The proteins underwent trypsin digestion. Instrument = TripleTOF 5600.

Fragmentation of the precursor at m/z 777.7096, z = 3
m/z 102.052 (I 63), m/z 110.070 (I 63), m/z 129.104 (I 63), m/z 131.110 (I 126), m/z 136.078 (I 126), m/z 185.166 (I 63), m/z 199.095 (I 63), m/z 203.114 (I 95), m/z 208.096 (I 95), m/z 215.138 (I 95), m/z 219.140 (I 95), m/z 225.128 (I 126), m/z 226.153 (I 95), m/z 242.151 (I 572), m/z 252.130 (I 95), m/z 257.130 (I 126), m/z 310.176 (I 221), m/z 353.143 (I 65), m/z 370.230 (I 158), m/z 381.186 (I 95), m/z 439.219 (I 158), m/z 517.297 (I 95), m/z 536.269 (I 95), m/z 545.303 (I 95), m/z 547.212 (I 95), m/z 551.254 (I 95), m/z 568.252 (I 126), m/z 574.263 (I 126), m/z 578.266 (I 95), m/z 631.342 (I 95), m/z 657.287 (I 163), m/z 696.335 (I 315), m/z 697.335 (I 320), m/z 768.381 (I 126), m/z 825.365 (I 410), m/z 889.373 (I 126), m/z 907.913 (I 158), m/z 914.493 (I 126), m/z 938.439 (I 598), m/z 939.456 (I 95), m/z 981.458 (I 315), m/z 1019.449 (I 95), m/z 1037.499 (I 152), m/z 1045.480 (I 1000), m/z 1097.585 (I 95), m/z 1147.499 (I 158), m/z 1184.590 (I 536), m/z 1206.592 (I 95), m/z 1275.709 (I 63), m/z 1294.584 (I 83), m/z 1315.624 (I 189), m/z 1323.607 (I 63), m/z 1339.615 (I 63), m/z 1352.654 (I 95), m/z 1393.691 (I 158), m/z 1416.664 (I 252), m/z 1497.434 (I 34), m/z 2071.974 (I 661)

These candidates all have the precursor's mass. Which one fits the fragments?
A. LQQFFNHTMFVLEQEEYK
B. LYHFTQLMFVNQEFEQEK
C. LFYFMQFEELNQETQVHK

Result: A, LQQFFNHTMFVLEQEEYK. Totals of matched b and y ions: 17 for A, 0 for B and 0 for C.

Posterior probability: 0.99
Explained peaks: 310.176 y2+ +YK; 439.219 y3+ +E; 568.252 y4+ +E; 825.365 y6+ +EQ; 938.439 y7+ +L; 1037.499 y8+ +V; 1184.590 y9+ +F; 1315.624 y10+ +M; 1416.664 y11+ +T; 907.913 y14++ +FNH; 981.458 y15++ +F; 1045.480 y16++ +Q; 242.151 b2+ +LQ; 574.263 b9++; 1294.584 b10+ +F; 1393.691 b11+ +V; 697.335 b11++; 2071.974 y16-H2O+; 551.254 int. QQFF; 110.070 imm. H; 136.078 imm. Y